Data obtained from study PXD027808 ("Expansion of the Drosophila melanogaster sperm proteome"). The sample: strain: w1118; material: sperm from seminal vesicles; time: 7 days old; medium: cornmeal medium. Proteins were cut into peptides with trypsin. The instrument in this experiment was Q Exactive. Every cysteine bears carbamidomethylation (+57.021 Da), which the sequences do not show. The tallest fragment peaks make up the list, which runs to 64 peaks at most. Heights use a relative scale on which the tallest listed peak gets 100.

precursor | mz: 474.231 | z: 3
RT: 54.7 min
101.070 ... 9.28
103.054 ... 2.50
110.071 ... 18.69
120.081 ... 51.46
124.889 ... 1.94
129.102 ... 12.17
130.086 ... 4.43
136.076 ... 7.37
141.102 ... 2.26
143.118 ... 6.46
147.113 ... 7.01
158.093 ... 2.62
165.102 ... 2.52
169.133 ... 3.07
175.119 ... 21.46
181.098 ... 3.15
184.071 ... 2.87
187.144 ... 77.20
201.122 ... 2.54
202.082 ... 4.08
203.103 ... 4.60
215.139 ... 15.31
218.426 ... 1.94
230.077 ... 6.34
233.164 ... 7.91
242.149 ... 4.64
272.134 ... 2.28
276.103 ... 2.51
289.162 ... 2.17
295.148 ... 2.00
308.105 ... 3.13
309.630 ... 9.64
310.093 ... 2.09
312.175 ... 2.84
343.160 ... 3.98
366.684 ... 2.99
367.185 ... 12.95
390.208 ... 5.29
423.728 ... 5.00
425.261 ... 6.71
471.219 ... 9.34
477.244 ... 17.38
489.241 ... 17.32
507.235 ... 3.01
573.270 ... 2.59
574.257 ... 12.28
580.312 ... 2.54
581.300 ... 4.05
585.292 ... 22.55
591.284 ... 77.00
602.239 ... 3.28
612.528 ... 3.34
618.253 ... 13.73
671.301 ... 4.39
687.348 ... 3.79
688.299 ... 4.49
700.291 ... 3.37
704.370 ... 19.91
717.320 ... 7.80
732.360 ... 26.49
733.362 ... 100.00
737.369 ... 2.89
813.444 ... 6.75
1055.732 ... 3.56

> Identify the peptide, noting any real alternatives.
NDLQM[Oxidation]VINSTNR [0.99]

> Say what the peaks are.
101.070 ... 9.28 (imm(Q))
103.054 ... 2.50 (unknown)
110.071 ... 18.69 (unknown)
120.081 ... 51.46 (unknown)
124.889 ... 1.94 (unknown)
129.102 ... 12.17 (unknown)
130.086 ... 4.43 (unknown)
136.076 ... 7.37 (unknown)
141.102 ... 2.26 (unknown)
143.118 ... 6.46 (unknown)
147.113 ... 7.01 (unknown)
158.093 ... 2.62 (y1-NH3)
165.102 ... 2.52 (unknown)
169.133 ... 3.07 (unknown)
175.119 ... 21.46 (y1)
181.098 ... 3.15 (unknown)
184.071 ... 2.87 (unknown)
187.144 ... 77.20 (unknown)
201.122 ... 2.54 (unknown)
202.082 ... 4.08 (a2)
203.103 ... 4.60 (unknown)
215.139 ... 15.31 (unknown)
218.426 ... 1.94 (unknown)
230.077 ... 6.34 (b2)
233.164 ... 7.91 (unknown)
242.149 ... 4.64 (unknown)
272.134 ... 2.28 (y2-NH3)
276.103 ... 2.51 (unknown)
289.162 ... 2.17 (y2)
295.148 ... 2.00 (unknown)
308.105 ... 3.13 (unknown)
309.630 ... 9.64 (unknown)
310.093 ... 2.09 (unknown)
312.175 ... 2.84 (unknown)
343.160 ... 3.98 (b3)
366.684 ... 2.99 (unknown)
367.185 ... 12.95 (unknown)
390.208 ... 5.29 (y3)
423.728 ... 5.00 (unknown)
425.261 ... 6.71 (unknown)
471.219 ... 9.34 (b4)
477.244 ... 17.38 (y4)
489.241 ... 17.32 (unknown)
507.235 ... 3.01 (unknown)
573.270 ... 2.59 (y5-H2O)
574.257 ... 12.28 (y5-NH3)
580.312 ... 2.54 (unknown)
581.300 ... 4.05 (unknown)
585.292 ... 22.55 (unknown)
591.284 ... 77.00 (y5)
602.239 ... 3.28 (unknown)
612.528 ... 3.34 (unknown)
618.253 ... 13.73 (b5)
671.301 ... 4.39 (unknown)
687.348 ... 3.79 (y6-NH3)
688.299 ... 4.49 (unknown)
700.291 ... 3.37 (b6-NH3)
704.370 ... 19.91 (y6)
717.320 ... 7.80 (b6)
732.360 ... 26.49 (unknown)
733.362 ... 100.00 (unknown)
737.369 ... 2.89 (unknown)
813.444 ... 6.75 (unknown)
1055.732 ... 3.56 (unknown)